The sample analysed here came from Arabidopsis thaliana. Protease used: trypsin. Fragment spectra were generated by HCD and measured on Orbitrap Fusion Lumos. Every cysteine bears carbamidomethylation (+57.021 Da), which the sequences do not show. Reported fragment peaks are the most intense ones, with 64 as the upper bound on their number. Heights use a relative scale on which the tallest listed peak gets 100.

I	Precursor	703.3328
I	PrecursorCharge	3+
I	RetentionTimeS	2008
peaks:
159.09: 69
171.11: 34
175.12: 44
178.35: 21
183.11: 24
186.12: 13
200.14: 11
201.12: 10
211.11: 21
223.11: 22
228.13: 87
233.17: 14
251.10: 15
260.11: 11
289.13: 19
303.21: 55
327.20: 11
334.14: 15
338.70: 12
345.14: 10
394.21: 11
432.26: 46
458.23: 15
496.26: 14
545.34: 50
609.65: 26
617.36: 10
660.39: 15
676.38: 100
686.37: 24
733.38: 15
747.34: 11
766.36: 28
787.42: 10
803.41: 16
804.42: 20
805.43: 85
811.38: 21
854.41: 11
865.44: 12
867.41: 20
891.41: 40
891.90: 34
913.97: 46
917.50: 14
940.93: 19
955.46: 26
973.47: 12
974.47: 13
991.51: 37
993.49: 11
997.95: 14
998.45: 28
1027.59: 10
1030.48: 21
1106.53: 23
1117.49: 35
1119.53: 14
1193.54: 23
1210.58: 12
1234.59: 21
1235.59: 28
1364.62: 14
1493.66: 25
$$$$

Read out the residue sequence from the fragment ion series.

Since the precursor at m/z 703.3328 has charge 3+, its neutral mass is 2106.977 Da.

The y ions, taken from the C-terminus, build up from water plus a proton (19.018):
y1 175.12: +156.10 = R
y2 303.21: +128.09 = K
y3 432.26: +129.05 = E
y4 545.34: +113.08 = L/I
y5 676.38: +131.04 = M
y6 805.43: +129.05 = E
y7 991.51: +186.08 = W
y8 1106.53: +115.02 = D
y9 1235.59: +129.06 = E
y10 1364.62: +129.03 = E
y11 1493.66: +129.04 = E
Taking the last y ion from MH+ leaves 614.32 = a gap of unknown composition

For the b series, read from the N-terminus and start from a proton (1.007):
b2 228.13: +227.12 = a gap consistent with A + R, or L/I + N, or Q + V
b3 327.20: +99.07 = V
b? 1117.49: +790.29 = a gap of unknown composition

Joining the ladders at b 327.20 and y 1493.66: 288.13 = a gap consistent with C(+57.02) + K

From these steps alone: <227.12>V<288.13>EEEDWEMLEKR. Leu and Ile weigh the same, so both are written L.

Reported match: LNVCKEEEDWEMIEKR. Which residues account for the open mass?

LN weighs 227.127, for the gap of 227.12.
C[+57.0215]K weighs 288.126, for the gap of 288.13.
Peptide mass: 2106.971 Da (calculated).

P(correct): 0.99
Interpreted peaks:
- y1, 175.12
- y2, 303.21
- y3, 432.26
- y4, 545.34
- y5, 676.38
- y5++, 338.70
- y6, 805.43
- y7, 991.51
- y7++, 496.26
- y8, 1106.53
- y9, 1235.59
- y10, 1364.62
- y11, 1493.66
- y11++, 747.34
- y12++, 811.38
- y14++, 940.93
- y15++, 997.95
- b2, 228.13
- b3, 327.20
- b9, 1117.49
- y6-H2O, 787.42
- y6-H2O++, 394.21
- y7-NH3, 974.47
- b2-NH3, 211.11
- a2, 200.14
- int VC, 260.11
- int CK, 289.13
- Imm-W, 159.09
- y15++ M+1, 998.45